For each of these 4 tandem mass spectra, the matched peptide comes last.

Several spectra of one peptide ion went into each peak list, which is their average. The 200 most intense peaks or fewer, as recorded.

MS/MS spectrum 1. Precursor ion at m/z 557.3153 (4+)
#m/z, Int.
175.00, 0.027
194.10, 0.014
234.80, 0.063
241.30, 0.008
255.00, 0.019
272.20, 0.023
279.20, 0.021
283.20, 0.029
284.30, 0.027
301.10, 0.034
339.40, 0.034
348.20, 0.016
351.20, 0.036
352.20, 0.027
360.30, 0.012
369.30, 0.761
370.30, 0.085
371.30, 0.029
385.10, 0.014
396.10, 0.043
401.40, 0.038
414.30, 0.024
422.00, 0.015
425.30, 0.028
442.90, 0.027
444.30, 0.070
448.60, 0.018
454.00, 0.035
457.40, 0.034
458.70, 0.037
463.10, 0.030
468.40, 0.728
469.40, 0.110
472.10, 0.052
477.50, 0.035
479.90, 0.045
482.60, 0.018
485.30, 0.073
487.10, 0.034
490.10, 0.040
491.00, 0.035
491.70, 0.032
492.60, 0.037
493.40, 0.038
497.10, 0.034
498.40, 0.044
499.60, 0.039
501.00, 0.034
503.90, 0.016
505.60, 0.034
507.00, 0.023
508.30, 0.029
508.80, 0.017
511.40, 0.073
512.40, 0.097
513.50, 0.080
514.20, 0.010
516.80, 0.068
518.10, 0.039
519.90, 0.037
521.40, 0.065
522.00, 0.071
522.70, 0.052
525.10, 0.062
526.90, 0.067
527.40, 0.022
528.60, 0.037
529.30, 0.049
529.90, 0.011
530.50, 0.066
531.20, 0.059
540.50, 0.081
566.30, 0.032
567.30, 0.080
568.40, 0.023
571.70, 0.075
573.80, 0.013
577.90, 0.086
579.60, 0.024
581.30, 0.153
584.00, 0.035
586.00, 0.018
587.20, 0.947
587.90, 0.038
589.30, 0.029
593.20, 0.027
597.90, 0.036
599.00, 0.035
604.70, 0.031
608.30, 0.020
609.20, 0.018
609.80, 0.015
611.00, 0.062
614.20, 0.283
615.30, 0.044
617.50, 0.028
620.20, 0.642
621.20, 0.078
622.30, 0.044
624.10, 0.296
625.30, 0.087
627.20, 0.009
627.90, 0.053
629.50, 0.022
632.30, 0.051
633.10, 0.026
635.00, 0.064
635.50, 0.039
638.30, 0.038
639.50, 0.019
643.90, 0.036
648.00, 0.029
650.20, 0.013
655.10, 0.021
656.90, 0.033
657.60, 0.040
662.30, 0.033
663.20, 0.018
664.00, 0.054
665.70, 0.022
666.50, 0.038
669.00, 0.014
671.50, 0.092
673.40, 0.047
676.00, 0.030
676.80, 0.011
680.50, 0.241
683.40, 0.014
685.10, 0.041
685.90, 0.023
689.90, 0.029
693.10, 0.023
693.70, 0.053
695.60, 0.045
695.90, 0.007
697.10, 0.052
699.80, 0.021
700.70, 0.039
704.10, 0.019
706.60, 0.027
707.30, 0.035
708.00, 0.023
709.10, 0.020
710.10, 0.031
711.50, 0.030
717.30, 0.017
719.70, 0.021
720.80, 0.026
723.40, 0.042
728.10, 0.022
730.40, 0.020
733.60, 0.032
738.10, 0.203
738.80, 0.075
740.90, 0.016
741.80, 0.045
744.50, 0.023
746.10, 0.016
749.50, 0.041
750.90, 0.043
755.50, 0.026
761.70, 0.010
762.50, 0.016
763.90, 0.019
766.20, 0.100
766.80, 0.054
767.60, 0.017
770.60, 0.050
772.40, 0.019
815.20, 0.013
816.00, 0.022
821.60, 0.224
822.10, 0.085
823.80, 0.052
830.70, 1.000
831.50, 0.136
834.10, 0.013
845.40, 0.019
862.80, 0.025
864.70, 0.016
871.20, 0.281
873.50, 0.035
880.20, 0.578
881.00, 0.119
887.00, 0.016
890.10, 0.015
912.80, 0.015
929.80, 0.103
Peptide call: GPGKPIHLFEGILDGQVVPPR
Assignment confidence: very strong
Alternatives: n/a
Formula: C103H164N28O27
Bonds covered: 7 of 20
Order not fixed by the main ion series: G1-I12, G15-Q16, P20-R21
Marked peaks: y2 272.20; y3 369.30; y3 M+1 370.30; y4 468.40; y4 M+1 469.40; y5 or b11^2 567.30; b17^3 587.20; b18^3 620.20; b12^2 624.10; b13-H2O^2 671.50; b13^2 680.50; b14^2 738.10; b16-H2O^2 821.60; b16^2 830.70; b17-H2O^2 871.20; b17^2 880.20; b18^2 929.80

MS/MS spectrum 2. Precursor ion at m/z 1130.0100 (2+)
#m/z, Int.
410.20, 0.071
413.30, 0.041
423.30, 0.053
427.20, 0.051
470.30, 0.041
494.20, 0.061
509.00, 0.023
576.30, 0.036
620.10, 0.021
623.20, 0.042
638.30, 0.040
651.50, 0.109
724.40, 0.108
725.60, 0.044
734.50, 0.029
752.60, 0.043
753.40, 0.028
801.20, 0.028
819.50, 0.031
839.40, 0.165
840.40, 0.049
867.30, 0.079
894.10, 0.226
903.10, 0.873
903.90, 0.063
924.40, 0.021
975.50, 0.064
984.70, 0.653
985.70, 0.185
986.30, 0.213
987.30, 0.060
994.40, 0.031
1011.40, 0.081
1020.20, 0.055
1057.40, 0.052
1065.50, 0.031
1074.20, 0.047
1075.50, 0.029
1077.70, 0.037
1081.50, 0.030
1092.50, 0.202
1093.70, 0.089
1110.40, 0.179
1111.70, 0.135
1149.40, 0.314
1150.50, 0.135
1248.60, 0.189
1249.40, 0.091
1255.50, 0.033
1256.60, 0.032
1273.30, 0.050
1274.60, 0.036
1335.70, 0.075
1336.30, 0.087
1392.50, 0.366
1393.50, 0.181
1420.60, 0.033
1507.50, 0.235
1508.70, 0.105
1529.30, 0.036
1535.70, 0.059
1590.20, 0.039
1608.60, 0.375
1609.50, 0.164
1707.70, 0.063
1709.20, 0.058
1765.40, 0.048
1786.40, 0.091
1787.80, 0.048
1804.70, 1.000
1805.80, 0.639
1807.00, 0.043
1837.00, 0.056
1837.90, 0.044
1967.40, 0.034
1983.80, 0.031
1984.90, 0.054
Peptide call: GYAYPVTDGSVYFDTEAFEK
Assignment confidence: very strong
Alternatives: n/a
Formula: C105H143N21O35
Bonds covered: 14 of 19
Order not fixed by the main ion series: G1-A3, T15-E16, A17-F18, E19-K20
Marked peaks: a4 427.20; y4 494.20; y6 724.40; y6 M+1 725.60; y7 839.40; y7 M+1 840.40; b8 867.30; y16-H2O^2 894.10; y16^2 903.10; b9 924.40; y17^2 984.70; y8 986.30; y8 M+1 987.30; b10 1011.40; y19-H2O^2 or b11-H2O 1092.50; b11 1110.40; y9 1149.40; y9 M+1 1150.50; y10 1248.60; y10 M+1 1249.40; b12-H2O 1255.50; b12-H2O M+1 1256.60; y12 1392.50; y12 M+1 1393.50; b13 1420.60; y13 1507.50; y13 M+1 1508.70; b14 1535.70; y14 1608.60; y14 M+1 1609.50; y15 1707.70; y16-NH3 1787.80; y16 1804.70; y16 M+1 1805.80; b18 1983.80

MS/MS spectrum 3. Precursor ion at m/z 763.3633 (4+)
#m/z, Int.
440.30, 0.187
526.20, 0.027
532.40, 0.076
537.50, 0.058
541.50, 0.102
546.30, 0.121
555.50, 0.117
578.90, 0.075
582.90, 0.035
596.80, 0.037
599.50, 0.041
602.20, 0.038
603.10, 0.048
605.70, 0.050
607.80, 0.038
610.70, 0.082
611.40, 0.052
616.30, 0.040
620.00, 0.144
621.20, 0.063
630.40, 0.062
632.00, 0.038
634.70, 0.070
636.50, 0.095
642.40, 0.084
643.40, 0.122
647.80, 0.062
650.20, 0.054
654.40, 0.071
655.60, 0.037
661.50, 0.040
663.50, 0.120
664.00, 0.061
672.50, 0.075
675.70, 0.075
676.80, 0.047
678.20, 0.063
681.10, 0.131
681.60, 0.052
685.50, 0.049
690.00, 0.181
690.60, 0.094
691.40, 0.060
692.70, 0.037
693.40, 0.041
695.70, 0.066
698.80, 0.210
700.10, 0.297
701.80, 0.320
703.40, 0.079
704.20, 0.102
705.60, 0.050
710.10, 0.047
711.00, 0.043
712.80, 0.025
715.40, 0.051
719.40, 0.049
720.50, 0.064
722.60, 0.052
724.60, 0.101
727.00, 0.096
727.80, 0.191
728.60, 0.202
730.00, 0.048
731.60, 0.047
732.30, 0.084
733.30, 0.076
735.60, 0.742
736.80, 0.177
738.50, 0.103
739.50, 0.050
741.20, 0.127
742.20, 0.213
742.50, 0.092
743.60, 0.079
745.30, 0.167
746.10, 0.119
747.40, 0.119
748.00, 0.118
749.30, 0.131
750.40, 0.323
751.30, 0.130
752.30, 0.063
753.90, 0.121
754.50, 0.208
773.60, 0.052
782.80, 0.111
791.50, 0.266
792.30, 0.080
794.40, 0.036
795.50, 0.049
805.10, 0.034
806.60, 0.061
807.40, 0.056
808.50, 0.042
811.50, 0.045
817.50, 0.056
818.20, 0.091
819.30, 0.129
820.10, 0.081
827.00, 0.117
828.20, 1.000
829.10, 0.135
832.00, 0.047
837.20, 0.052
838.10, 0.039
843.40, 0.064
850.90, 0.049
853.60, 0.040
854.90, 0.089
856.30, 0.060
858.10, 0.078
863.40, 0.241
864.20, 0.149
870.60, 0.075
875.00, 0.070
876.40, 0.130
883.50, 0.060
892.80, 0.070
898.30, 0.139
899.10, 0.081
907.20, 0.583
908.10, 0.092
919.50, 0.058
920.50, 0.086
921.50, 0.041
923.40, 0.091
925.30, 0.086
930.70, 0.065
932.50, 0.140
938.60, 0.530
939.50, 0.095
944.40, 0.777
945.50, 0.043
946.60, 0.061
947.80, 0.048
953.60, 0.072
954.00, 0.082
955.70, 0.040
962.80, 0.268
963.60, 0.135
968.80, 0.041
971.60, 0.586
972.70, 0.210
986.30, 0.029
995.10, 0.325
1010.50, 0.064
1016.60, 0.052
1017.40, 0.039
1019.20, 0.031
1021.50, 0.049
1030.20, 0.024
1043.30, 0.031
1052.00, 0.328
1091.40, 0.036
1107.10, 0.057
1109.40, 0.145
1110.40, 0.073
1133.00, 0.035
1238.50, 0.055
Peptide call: GYGFVHFDSVESANAAIEHVNGM[+15.9949]LLNDK
Assignment confidence: very strong
Alternatives: n/a
Formula: C134H200N36O44S
Bonds covered: 11 of 27
Order not fixed by the main ion series: G1-Y2, G3-D8, N14-A15, I17-V20, N21-G22, M23-K28
Marked peaks: b10^2 555.50; b11^2 620.00; b12^2 663.50; b13^2 698.80; y13^2 735.60; y6 749.30; b16^2 827.00; y15^2 828.20; y16^2 863.40; y17^2 907.20; y8 920.50; y8 M+1 921.50; b8 923.40; y26^3 944.40; y18^2 971.60; b9 1010.50; b10 1109.40; b10 M+1 1110.40; b11 1238.50

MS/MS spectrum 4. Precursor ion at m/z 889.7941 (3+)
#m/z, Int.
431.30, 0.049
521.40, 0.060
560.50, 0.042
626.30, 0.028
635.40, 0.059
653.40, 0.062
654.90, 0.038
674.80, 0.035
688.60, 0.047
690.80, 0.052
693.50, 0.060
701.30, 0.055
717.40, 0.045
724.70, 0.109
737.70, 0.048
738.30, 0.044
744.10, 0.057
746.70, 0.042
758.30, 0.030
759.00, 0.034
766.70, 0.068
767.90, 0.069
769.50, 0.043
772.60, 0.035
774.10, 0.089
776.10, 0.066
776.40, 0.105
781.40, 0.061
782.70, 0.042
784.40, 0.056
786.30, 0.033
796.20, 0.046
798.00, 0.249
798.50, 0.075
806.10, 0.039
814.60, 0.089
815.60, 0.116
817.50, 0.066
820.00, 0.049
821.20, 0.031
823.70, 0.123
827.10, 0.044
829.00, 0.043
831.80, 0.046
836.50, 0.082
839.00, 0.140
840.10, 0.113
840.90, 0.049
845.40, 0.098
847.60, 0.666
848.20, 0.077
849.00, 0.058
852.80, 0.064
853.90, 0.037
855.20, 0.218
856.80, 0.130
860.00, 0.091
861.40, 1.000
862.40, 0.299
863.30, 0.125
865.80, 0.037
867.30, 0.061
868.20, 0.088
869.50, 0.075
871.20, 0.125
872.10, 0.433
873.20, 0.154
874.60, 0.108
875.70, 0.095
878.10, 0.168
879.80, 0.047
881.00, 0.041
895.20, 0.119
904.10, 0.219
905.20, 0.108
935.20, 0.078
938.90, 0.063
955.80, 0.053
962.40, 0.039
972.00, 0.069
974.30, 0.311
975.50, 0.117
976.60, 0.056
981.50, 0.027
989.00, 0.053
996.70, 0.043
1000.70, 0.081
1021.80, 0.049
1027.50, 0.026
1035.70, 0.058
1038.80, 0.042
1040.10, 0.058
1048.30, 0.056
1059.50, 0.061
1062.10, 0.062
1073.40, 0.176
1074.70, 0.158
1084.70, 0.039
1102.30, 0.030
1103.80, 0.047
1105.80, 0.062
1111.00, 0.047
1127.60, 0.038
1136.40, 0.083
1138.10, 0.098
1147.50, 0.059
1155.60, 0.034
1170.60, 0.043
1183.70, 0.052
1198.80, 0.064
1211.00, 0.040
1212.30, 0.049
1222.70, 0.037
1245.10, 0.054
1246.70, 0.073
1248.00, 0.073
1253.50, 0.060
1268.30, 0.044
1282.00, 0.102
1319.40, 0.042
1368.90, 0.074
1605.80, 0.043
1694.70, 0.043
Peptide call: ELQHAFPNNPVLSFVLPDQFAQR
Assignment confidence: strong
Alternatives: n/a
Formula: C123H183N33O34
Bonds covered: 4 of 22
Order not fixed by the main ion series: E1-S13, P17-R23
Marked peaks: b13^2 724.70; b14^2 798.00; b15^2 847.60; y7 861.40; y7 M+1 862.40; b16^2 904.10; y8 974.30; y9 1073.40

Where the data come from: Organism(s): Schizosaccharomyces pombe. Acquired with CID fragmentation. Fragment tolerance: 0.5 m/z.